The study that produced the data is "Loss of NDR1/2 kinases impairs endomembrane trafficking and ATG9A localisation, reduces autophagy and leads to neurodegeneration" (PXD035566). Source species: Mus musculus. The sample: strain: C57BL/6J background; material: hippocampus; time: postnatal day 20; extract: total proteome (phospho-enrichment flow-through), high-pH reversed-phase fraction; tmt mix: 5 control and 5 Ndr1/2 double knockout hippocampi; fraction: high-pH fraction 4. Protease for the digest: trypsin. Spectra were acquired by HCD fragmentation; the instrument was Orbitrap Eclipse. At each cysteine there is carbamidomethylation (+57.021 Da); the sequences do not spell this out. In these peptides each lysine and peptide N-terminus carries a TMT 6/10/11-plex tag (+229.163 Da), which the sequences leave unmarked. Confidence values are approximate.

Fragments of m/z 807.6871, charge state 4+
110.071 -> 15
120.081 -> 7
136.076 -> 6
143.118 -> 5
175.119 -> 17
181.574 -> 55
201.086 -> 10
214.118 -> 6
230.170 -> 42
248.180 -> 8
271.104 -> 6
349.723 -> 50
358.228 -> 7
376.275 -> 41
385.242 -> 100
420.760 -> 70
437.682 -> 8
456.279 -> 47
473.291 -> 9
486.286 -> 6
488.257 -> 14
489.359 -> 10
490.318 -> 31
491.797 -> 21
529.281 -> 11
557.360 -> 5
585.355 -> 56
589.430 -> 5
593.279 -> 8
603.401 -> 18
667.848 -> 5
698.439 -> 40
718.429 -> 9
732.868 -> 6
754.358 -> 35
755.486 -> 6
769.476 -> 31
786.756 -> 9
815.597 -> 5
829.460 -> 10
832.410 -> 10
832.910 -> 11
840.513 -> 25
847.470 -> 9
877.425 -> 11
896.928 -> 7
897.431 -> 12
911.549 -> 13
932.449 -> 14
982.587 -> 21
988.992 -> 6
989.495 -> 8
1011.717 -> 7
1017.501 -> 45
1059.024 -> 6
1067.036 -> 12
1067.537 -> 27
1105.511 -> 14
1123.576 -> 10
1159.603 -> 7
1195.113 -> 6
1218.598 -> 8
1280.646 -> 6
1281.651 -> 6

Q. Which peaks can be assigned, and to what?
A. y1 175.119, y4 488.257, y6 754.358, y11^2 667.848, y14^2 832.410, y15^2 896.928, y16^2 932.449, y17^2 988.992, y18^2 1017.501, y19^2 1067.036, y20^2 1123.576, b1 358.228, b3 486.286, b4 585.355, b5 698.439, b6 769.476, b7 840.513, b8 911.549, b9 982.587, y9-NH3 1105.511, y10-NH3 1218.598, a4 557.360, int AAA 214.118, imm. H 110.071, whole tag 230.170, y14^2 M+1 832.910, y15^2 M+1 897.431, y17^2 M+1 989.495, y19^2 M+1 1067.537

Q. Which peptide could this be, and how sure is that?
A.
1) QAGVLAAAALVGLAEAEEVLPRDHENAQR: 0.99

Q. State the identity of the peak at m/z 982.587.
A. For m/z 982.587, the assignment is b9: the first 9 residues (QAGVLAAAA), charge 1+.

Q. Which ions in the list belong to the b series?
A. b1, b3, b4, b5, b6, b7, b8 and b9.